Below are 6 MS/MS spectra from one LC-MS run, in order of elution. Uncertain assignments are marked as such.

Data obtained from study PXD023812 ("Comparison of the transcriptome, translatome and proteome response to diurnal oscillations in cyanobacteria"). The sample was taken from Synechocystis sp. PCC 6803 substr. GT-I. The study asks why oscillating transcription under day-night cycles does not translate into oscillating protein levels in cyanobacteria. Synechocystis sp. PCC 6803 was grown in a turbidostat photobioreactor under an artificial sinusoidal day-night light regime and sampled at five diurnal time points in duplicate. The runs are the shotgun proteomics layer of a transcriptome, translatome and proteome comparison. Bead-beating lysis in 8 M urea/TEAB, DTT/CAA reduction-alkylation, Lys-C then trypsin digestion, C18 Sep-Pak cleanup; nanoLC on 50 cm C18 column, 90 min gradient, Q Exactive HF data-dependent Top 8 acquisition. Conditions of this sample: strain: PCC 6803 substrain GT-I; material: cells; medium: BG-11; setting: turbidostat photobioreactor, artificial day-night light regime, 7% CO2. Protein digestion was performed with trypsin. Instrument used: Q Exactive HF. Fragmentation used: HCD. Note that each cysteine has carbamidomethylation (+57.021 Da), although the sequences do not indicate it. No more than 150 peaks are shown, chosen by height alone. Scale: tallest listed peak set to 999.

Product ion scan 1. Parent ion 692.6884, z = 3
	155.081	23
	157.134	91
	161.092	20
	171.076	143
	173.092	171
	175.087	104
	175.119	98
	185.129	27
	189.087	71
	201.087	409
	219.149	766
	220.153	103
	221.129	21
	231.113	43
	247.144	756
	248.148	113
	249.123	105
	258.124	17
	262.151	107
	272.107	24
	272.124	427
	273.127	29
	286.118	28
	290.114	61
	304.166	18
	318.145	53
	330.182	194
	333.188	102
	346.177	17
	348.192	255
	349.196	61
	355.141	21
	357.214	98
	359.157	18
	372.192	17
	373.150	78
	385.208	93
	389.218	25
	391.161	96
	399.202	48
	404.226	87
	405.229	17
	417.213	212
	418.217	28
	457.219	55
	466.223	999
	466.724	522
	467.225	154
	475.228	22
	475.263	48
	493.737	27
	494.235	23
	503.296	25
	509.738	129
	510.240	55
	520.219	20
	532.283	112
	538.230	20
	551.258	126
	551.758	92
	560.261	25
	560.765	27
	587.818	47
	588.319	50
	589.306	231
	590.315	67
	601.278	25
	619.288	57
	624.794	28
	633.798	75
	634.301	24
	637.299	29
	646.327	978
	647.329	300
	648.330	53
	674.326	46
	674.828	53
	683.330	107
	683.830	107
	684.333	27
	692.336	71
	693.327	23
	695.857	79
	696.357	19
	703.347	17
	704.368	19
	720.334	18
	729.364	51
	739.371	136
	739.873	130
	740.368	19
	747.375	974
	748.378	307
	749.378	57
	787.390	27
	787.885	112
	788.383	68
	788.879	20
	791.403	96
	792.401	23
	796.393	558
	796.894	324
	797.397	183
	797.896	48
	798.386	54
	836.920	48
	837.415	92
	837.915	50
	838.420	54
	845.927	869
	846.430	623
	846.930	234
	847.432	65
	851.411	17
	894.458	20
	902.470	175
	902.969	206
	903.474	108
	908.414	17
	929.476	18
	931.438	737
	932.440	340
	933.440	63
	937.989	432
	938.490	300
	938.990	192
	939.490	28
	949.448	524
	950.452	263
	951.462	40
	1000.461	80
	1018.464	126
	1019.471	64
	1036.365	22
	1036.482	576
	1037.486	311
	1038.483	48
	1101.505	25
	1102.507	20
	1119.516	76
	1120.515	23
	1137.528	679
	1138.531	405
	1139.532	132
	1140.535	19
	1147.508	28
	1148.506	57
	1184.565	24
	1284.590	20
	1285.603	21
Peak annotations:
175.119,y1 +R
262.151,y2 +S
503.296,y5 +GAL
704.368,y7 +NS
791.403,y8 +S
587.818,y11^2 +RNL
695.857,y13^2 +TD
739.371,y14^2 +S
796.393,y15^2 +N
845.927,y16^2 +V
902.470,y17^2 +I
937.989,y18^2 +A
201.087,b2 +AE
272.124,b3 +A
385.208,b4 +I
787.390,y15-H2O^2
787.885,y15-NH3^2
836.920,y16-H2O^2
837.415,y16-NH3^2
929.476,y18-NH3^2
173.092,a2
357.214,a4
273.127,b3+i
588.319,y11^2+i
696.357,y13^2+i
739.873,y14^2+i
740.368,y14^2+2i
788.383,y15-NH3^2+i
788.879,y15-NH3^2+2i
792.401,y8+i
796.894,y15^2+i
797.397,y15^2+2i
797.896,y15^2+3i
837.915,y16-NH3^2+i
838.420,y16-NH3^2+2i
846.430,y16^2+i
846.930,y16^2+2i
847.432,y16^2+3i
902.969,y17^2+i
903.474,y17^2+2i
938.490,y18^2+i
938.990,y18^2+2i
939.490,y18^2+3i
Peptide candidates:
* AEAIVNSTDRNLSNSGALSR via the M+1 peak	0.99

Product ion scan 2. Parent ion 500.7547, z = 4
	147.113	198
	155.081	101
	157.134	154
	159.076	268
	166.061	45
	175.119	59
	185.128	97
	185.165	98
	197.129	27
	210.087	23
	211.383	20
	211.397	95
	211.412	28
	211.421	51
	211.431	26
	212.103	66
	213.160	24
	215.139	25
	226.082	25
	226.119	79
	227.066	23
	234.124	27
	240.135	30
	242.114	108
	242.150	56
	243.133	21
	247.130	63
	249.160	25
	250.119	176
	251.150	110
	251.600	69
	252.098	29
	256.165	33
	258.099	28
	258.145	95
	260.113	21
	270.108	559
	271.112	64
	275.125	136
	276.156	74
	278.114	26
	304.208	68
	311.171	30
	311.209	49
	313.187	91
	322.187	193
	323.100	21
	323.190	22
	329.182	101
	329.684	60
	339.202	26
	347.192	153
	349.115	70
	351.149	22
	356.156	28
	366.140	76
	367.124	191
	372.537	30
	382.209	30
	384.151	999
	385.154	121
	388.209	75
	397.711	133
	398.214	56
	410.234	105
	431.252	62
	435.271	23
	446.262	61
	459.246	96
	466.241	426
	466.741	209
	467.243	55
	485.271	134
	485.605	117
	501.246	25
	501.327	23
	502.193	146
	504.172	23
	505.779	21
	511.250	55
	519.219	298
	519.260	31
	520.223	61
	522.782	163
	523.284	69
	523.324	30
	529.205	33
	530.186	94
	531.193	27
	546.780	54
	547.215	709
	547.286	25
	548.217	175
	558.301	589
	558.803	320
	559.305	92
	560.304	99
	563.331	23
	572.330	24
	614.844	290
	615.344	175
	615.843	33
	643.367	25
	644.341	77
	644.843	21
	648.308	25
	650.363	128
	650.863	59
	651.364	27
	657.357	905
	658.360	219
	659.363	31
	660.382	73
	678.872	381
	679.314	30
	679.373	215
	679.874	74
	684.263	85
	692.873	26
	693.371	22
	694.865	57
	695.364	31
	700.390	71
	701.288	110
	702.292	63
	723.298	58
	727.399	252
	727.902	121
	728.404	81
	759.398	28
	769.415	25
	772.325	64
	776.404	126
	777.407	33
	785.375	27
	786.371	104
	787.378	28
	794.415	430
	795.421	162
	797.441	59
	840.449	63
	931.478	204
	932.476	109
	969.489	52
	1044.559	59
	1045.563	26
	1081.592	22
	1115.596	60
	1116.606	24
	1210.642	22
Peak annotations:
147.113,y1 +K
276.156,y2 +E
347.192,y3 +A
446.262,y4 +V
560.304,y5 +N
657.357,y6 +P
329.182,y6^2
794.415,y7 +H
397.711,y7^2
931.478,y8 +H
466.241,y8^2
1044.559,y9 +I
522.782,y9^2
1115.596,y10 +A
558.301,y10^2
372.537,y10^3
614.844,y11^2 +I
410.234,y11^3
650.363,y12^2 +A
678.872,y13^2 +G
727.399,y14^2 +P
485.271,y14^3
270.108,b2 +(+26.02)-DQ
384.151,b3 +N
547.215,b4 +Y
701.288,b6 +PG
772.325,b7 +A
258.145,y2-H2O
776.404,y7-H2O
252.098,b2-H2O
366.140,b3-H2O
367.124,b3-NH3
529.205,b4-H2O
530.186,b4-NH3
684.263,b6-NH3
242.114,a2
356.156,a3
519.219,a4
155.081,internal PG
157.134,internal AI-CO
185.128,internal AI
212.103,internal PN
226.119,internal PGA
242.150,internal GAI
247.130,internal HH-CO
250.119,internal NY-CO
251.150,internal IH
256.165,internal AIA
275.125,internal HH
278.114,internal NY
311.171,internal PNV
313.187,internal GAIA
322.187,internal AIH
339.202,internal PGAI
382.209,internal PNVA
388.209,internal IHH
435.271,internal IAIH
459.246,internal AIHH
511.250,internal PNVAE
523.324,internal PGAIAI
271.112,b2+i
323.190,internal AIH+i
329.684,y6^2+i
385.154,b3+i
398.214,y7^2+i
466.741,y8^2+i
467.243,y8^2+2i
485.605,y14^3+i
520.223,a4+i
523.284,y9^2+i
531.193,b4-NH3+i
548.217,b4+i
558.803,y10^2+i
559.305,y10^2+2i
615.344,y11^2+i
615.843,y11^2+2i
650.863,y12^2+i
651.364,y12^2+2i
658.360,y6+i
659.363,y6+2i
679.373,y13^2+i
679.874,y13^2+2i
702.292,b6+i
727.902,y14^2+i
728.404,y14^2+2i
777.407,y7-H2O+i
795.421,y7+i
932.476,y8+i
1045.563,y9+i
1116.606,y10+i
Peptide candidates:
* (+26.02)-DQNYPGAIAIHHPNVAEK	0.70
* another sequence or form	0.30

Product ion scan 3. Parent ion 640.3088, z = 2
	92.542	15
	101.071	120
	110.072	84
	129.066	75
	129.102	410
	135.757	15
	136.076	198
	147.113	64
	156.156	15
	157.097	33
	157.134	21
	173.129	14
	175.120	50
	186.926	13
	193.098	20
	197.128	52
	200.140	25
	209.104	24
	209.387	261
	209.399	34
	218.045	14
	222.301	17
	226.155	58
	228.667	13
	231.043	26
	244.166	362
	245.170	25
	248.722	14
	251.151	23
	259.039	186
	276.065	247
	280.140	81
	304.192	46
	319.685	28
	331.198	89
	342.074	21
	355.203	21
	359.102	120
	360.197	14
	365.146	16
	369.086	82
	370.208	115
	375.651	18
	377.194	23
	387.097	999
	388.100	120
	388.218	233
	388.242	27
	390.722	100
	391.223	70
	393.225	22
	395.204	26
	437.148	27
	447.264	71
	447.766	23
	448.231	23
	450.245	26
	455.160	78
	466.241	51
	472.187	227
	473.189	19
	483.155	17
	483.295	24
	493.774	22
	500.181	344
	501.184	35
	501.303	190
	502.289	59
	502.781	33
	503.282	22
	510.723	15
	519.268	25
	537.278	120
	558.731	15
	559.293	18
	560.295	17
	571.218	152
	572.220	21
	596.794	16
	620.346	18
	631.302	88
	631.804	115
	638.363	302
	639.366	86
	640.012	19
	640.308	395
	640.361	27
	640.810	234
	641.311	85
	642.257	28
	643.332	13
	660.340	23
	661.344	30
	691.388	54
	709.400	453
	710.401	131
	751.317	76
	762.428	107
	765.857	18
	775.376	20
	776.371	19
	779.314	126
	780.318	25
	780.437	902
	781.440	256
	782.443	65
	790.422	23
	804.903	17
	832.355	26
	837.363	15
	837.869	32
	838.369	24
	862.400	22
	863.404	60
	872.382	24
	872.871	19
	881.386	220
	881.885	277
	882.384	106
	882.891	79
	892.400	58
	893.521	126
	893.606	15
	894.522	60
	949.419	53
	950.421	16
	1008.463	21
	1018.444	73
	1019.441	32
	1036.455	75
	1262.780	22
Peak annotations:
147.113,y1 +K
244.166,y2 +P
331.198,y3 +S
388.218,y4 +G
501.303,y5 +I
638.363,y6 +H
319.685,y6^2
709.400,y7 +A
355.203,y7^2
780.437,y8 +A
390.722,y8^2
893.521,y9 +I
447.264,y9^2
502.781,y10^2 +Q(-17.03)
276.065,b2 +CD
387.097,b3 +Q(-17.03)
500.181,b4 +I
571.218,b5 +A
642.257,b6 +A
779.314,b7 +H
892.400,b8 +I
949.419,b9 +G
1036.455,b10 +S
129.102,y1-H2O
226.155,y2-H2O
370.208,y4-H2O
483.295,y5-H2O
620.346,y6-H2O
691.388,y7-H2O
762.428,y8-H2O
493.774,y10-H2O^2
369.086,b3-H2O
483.155,b4-NH3
1018.444,b10-H2O
359.102,a3
472.187,a4
751.317,a7
1008.463,a10
631.302,precursor-H2O^2
640.308,precursor^2
209.104,internal AH
251.151,internal HI
280.140,internal AAH
393.225,internal IAAH
395.204,internal HIGS
110.072,imm(H)
245.170,y2+i
388.100,b3+i
391.223,y8^2+i
447.766,y9^2+i
473.189,a4+i
501.184,b4+i
503.282,y10^2+i
572.220,b5+i
631.804,precursor-H2O^2+i
639.366,y6+i
640.810,precursor^2+i
641.311,precursor^2+2i
710.401,y7+i
780.318,b7+i
781.440,y8+i
782.443,y8+2i
894.522,y9+i
950.421,b9+i
1019.441,b10-H2O+i
Peptide candidates:
* CDQ(-17.03)IAAHIGSPK	0.75
* another sequence or form	0.25

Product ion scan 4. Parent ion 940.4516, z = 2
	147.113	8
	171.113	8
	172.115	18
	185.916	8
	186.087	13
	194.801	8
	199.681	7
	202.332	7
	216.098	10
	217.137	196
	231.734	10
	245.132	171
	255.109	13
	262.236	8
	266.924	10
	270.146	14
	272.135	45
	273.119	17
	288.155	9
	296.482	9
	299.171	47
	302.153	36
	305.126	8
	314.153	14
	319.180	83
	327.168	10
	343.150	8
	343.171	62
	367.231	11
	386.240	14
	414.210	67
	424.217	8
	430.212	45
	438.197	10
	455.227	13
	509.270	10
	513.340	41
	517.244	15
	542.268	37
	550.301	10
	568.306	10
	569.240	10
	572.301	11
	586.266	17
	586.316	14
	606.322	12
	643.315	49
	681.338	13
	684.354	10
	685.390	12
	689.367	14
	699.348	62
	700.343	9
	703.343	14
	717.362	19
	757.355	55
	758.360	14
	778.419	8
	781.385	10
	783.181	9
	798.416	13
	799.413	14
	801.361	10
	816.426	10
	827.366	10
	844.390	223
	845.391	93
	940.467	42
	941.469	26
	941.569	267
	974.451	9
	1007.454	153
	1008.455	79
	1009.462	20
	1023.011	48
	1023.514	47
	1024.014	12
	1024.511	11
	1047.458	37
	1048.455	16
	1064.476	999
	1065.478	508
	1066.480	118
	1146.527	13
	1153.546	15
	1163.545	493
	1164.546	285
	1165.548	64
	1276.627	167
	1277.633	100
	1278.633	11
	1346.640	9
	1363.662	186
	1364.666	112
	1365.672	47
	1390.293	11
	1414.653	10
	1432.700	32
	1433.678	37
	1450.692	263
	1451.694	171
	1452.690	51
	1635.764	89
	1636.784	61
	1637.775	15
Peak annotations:
272.135,y2 +N(-17.03)R
343.171,y3 +A
414.210,y4 +A
542.268,y5 +Q
643.315,y6 +T
757.355,y7 +N
844.390,y8 +S
1007.454,y9 +Y
1064.476,y10 +G
1163.545,y11 +V
1276.627,y12 +L
1363.662,y13 +S
1450.692,y14 +S
1635.764,y16 +GQ
245.132,b2 +ML
302.153,b3 +G
430.212,b4 +Q
517.244,b5 +S
717.362,b7 +SL
816.426,b8 +V
255.109,y2-NH3
827.366,y8-NH3
1047.458,y10-NH3
1146.527,y11-NH3
1346.640,y13-NH3
1433.678,y14-NH3
586.266,b6-H2O
699.348,b7-H2O
798.416,b8-H2O
217.137,a2
689.367,a7
171.113,internal LG
186.087,internal GQ
216.098,internal QS
270.146,internal SSL-H2O
273.119,internal GQS
288.155,internal SSL
299.171,internal LGQ
758.360,y7+i
799.413,b8-H2O+i
845.391,y8+i
1008.455,y9+i
1009.462,y9+2i
1048.455,y10-NH3+i
1065.478,y10+i
1066.480,y10+2i
1164.546,y11+i
1165.548,y11+2i
1277.633,y12+i
1278.633,y12+2i
1364.666,y13+i
1365.672,y13+2i
1451.694,y14+i
1452.690,y14+2i
Peptide candidates:
* MLGQSSLVGYSNTQAAN(-17.03)R	0.75
* another sequence or form	0.25

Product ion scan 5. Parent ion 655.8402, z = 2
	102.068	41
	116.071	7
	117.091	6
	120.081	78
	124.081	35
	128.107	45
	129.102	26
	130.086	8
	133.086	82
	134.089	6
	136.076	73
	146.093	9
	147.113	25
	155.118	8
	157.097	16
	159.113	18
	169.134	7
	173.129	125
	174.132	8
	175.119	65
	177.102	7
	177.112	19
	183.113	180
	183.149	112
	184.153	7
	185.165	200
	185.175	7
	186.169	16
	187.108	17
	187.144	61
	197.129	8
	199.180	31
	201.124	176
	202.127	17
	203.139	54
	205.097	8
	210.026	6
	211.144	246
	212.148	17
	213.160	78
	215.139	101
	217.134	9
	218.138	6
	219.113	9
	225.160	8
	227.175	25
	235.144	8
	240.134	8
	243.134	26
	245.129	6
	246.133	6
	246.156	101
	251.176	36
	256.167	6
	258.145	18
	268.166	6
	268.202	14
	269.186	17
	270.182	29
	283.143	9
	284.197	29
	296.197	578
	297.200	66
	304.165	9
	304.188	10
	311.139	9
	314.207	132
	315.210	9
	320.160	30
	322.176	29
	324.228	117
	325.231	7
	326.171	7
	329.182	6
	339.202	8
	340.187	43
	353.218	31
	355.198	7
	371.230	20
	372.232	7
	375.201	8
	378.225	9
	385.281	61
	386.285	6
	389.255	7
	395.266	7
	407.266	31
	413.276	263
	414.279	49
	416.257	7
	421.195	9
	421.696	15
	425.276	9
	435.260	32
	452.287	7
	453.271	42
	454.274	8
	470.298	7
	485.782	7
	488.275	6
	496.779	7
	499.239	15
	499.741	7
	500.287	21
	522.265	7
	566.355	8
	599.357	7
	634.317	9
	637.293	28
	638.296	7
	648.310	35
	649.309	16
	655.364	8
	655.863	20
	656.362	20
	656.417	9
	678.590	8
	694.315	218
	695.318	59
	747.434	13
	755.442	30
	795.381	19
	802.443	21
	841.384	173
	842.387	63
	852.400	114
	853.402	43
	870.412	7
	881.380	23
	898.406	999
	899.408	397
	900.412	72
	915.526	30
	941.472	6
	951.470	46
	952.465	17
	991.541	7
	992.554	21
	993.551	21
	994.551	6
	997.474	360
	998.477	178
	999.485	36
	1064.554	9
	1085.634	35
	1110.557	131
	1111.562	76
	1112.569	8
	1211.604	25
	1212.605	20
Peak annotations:
175.119,y1 +R
246.156,y2 +A
375.201,y3 +E
522.265,y4 +F
637.293,y5 +S(+27.99)
694.315,y6 +G
841.384,y7 +F
421.195,y7^2
898.406,y8 +G
997.474,y9 +V
499.239,y9^2
1110.557,y10 +L
1211.604,y11 +T
201.124,b2 +VT
314.207,b3 +L
413.276,b4 +V
470.298,b5 +G
881.380,y8-NH3
183.113,b2-H2O
296.197,b3-H2O
395.266,b4-H2O
452.287,b5-H2O
599.357,b6-H2O
173.129,a2
385.281,a4
129.102,internal VG-CO
157.097,internal VG
177.102,internal GF-CO
185.165,internal LV-CO
187.144,internal TL-CO
197.129,internal TL-H2O
205.097,internal GF
213.160,internal LV
215.139,internal TL
270.182,internal LVG
304.165,internal VGF
371.230,internal TLVG
120.081,imm(F)
174.132,a2+i
186.169,internal LV-CO+i
202.127,b2+i
297.200,b3-H2O+i
315.210,b3+i
372.232,internal TLVG+i
386.285,a4+i
414.279,b4+i
499.741,y9^2+i
638.296,y5+i
695.318,y6+i
842.387,y7+i
899.408,y8+i
900.412,y8+2i
998.477,y9+i
999.485,y9+2i
1111.562,y10+i
1112.569,y10+2i
1212.605,y11+i
Peptide candidates:
* VTLVGFGS(+27.99)FEAR	0.85
* another sequence or form	0.15
Error: -0.6 ppm

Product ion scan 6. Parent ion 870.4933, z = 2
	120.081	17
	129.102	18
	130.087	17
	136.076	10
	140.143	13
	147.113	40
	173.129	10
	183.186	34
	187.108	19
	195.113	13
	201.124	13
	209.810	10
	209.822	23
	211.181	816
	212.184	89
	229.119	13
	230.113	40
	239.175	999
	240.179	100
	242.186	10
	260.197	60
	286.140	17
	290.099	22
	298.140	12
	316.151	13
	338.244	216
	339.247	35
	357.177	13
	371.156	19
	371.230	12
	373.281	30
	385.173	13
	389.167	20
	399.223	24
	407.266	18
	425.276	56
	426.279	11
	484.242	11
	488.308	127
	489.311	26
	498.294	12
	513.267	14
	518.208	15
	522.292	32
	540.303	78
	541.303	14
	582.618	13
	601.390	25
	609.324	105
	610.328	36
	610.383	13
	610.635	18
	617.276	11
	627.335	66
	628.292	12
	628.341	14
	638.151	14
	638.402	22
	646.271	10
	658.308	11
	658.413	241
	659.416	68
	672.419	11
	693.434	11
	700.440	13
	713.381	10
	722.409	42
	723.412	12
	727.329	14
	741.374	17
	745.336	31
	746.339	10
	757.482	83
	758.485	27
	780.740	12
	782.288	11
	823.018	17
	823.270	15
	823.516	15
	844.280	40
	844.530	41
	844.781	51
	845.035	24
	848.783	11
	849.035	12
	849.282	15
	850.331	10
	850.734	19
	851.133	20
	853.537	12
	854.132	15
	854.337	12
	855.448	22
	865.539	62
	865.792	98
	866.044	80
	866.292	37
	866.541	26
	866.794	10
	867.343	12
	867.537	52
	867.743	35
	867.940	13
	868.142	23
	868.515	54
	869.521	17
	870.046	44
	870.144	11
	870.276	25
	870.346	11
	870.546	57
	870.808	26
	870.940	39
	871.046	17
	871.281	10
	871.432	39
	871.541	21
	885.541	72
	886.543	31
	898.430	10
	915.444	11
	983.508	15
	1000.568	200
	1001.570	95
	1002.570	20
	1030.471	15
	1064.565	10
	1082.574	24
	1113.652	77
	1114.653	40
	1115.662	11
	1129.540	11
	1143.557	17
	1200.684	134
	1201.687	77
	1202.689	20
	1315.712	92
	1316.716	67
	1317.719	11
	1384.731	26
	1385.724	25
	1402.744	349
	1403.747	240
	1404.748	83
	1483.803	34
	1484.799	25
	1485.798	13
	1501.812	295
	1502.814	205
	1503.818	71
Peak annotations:
147.113,y1 +K
260.197,y2 +L
373.281,y3 +I
488.308,y4 +D
601.390,y5 +I
658.413,y6 +G
757.482,y7 +V
885.541,y8 +Q
1000.568,y9 +D
1113.652,y10 +I
1200.684,y11 +S
1315.712,y12 +D
1402.744,y13 +S
1501.812,y14 +V
239.175,b2 +(+26.02)-VL
338.244,b3 +V
425.276,b4 +S
540.303,b5 +D
627.335,b6 +S
855.448,b8 +ID
983.508,b9 +Q
1082.574,b10 +V
129.102,y1-H2O
130.087,y1-NH3
242.186,y2-H2O
867.537,y8-H2O
868.515,y8-NH3
1384.731,y13-H2O
1483.803,y14-H2O
407.266,b4-H2O
522.292,b5-H2O
609.324,b6-H2O
722.409,b7-H2O
1064.565,b10-H2O
211.181,a2
173.129,internal SI-CO
187.108,internal VS
201.124,internal SI
229.119,internal ID
286.140,internal GID
290.099,internal SDS
298.140,internal DSI-H2O
316.151,internal DSI
357.177,internal IDQ
389.167,internal VSDS
399.223,internal GIDI
212.184,a2+i
240.179,b2+i
339.247,b3+i
426.279,b4+i
489.311,y4+i
541.303,b5+i
610.328,b6-H2O+i
628.341,b6+i
659.416,y6+i
723.412,b7-H2O+i
758.485,y7+i
869.521,y8-NH3+i
886.543,y8+i
1001.570,y9+i
1002.570,y9+2i
1114.653,y10+i
1115.662,y10+2i
1201.687,y11+i
1202.689,y11+2i
1316.716,y12+i
1317.719,y12+2i
1385.724,y13-H2O+i
1403.747,y13+i
1404.748,y13+2i
1484.799,y14-H2O+i
1485.798,y14-H2O+2i
1502.814,y14+i
1503.818,y14+2i
Peptide candidates:
* (+26.02)-VLVSDSIDQVGIDILK	0.75
* another sequence or form	0.25